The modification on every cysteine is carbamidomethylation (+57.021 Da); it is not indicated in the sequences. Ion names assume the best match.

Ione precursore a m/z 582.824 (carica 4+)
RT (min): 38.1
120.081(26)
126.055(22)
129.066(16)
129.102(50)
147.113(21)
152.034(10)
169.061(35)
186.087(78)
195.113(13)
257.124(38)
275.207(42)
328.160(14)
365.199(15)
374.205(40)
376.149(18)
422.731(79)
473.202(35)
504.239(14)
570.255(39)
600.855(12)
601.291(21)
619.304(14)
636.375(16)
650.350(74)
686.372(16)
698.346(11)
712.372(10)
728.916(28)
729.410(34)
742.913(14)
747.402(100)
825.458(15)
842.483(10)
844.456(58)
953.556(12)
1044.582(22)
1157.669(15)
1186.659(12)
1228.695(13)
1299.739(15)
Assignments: {"147.113": "y1 +K", "275.207": "y2 +K", "650.350": "y5 +PYD", "747.402": "y6 +P", "374.205": "y6(2+)", "844.456": "y7 +P", "422.731": "y7(2+)", "186.087": "b2 +GQ", "257.124": "b3 +A", "328.160": "b4 +A", "712.372": "b7 +LDR", "825.458": "b8 +L", "953.556": "b9 +K", "686.372": "b13(2+)", "742.913": "b14(2+) +I", "129.102": "y1-18", "365.199": "y6-18(2+)", "169.061": "b2-17", "195.113": "int. PP", "376.149": "int. PYD", "473.202": "int. PPYD", "570.255": "int. PPPYD", "698.346": "int. PPPYDK", "120.081": "immonium F"}
Best match: GQAALDRLKVFDGIPPPYDKK (firm, 99%)
Mods: none
Intensity explained: 76%
Bond coverage: 12 of 20
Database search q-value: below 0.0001
Protein: Large ribosomal subunit protein uL13 (RPL13A, P40429)
Organism: Homo sapiens

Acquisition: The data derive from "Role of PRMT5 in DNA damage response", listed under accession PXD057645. Organism(s): Homo sapiens. Sample conditions: treatment: untreated. Cleaved with trypsin. Instrument = Orbitrap Exploris 240; fragmentation = HCD.